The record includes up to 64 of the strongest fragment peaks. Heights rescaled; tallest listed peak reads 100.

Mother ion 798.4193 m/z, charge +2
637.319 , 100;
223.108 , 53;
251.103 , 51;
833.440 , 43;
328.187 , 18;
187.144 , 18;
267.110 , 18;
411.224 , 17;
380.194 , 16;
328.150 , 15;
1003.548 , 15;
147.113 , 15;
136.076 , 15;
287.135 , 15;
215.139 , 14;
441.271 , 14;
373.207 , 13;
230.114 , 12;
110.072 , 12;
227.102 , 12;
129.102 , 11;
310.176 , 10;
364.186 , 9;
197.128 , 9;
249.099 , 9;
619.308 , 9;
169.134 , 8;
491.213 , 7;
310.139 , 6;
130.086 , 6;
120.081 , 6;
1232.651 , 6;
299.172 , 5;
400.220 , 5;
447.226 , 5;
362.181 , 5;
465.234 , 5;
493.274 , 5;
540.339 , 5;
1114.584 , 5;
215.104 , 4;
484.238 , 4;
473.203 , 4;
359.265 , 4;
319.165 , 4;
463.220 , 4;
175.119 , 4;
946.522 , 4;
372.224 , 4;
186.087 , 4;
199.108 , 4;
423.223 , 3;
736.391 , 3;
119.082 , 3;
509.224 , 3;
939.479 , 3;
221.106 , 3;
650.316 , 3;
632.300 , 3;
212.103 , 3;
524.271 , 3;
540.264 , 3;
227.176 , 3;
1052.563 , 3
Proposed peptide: SYITQGLPVPETYK
P(correct): 99%
PTMs: none
Monoisotopic mass: 1594.8243 Da
Identified fragments: y(1)-H2O (129.102) | y(1)-NH3 (130.086) | imm Y (136.076) | y(1) (147.113) | internal-PV-CO (169.134) | internal-QG (186.087) | internal-IT-CO (187.144) | internal-PV (197.128) | internal-PE-CO (199.108) | internal-TQ-H2O (212.103) | internal-IT (215.139) | a(2) (223.108) | internal-PE (227.102) | internal-TQ (230.114) | b(2) (251.103) | internal-TQG (287.135) | internal-QGL (299.172) | internal-PET-H2O (310.139) | y(2) (310.176) | internal-PET (328.150) | b(3) (364.186) | internal-ITQG (400.220) | y(3) (411.224) | internal-PVPE (423.223) | b(4)-H2O (447.226) | b(4) (465.234) | internal-PETY (491.213) | y(9)-H2O++ (493.274) | internal-PVPET (524.271) | y(4) (540.264) | y(5)-H2O (619.308) | b(6)-H2O (632.300) | y(5) (637.319) | b(6) (650.316) | y(6) (736.391) | y(7) (833.440) | y(8) (946.522) | y(9) (1003.548) | y(10)-NH3 (1114.584) | y(11) (1232.651)

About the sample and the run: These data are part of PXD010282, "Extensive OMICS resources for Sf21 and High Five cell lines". Organisms in this study: Spodoptera frugiperda and Trichoplusia ni. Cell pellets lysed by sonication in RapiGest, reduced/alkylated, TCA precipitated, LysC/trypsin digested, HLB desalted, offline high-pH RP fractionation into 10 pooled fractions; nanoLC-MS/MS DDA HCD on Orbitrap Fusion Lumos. Proteolytic enzyme: trypsin. Note that fragments of known charge are reported as if singly charged.